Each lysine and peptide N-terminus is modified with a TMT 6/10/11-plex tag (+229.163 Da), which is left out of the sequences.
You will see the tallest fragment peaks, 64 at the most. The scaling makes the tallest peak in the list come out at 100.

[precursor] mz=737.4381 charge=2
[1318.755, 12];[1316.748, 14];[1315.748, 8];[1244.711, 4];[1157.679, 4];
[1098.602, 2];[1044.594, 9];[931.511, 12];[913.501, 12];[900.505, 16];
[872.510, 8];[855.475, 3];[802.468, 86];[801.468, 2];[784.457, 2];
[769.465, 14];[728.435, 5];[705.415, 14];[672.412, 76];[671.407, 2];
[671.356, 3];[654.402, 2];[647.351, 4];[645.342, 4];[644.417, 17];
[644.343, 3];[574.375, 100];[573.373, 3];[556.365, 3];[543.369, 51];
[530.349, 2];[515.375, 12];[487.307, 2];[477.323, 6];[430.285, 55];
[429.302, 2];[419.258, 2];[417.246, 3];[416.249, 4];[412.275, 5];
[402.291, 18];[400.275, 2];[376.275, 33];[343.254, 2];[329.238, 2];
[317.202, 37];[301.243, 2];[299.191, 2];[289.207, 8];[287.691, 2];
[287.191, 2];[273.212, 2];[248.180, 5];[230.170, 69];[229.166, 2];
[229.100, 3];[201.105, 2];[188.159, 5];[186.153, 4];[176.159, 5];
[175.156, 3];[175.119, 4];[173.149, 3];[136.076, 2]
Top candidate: SLLEPMPTK
Conf.: 0.99
PTMs: only the fixed ones; Chemical formula: C61[13C]8H118N12[15N]2O18S; Mass error: -4.2 ppm; Share of listed intensity explained: 84%; Observed mass: 1472.862 Da
Explained peaks:
201.105 int. PM-CO
229.100 int. PM
230.170 whole tag
289.207 a1
317.202 b1
376.275 y1
402.291 a2
412.275 b2-H2O
430.285 b2
477.323 y2
515.375 a3
543.369 b3
556.365 y3-H2O
574.375 y3
644.417 a4
654.402 b4-H2O
672.412 b4
705.415 y4
728.435 p-H2O(2+)
769.465 b5
784.457 y5-H2O
802.468 y5
872.510 a6
900.505 b6
913.501 y6-H2O
931.511 y6
1044.594 y7
1098.602 b8
1157.679 y8

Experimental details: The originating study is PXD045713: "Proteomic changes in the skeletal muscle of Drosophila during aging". The sample analysed here came from Drosophila melanogaster. Sample conditions: run type: fraction series; strain: w1118; material: thorax (skeletal muscle), male; mixed conditions: age 1 week and 8 weeks; fraction: 1. Cleaved with trypsin. Instrument: Orbitrap Fusion (fragmentation by HCD).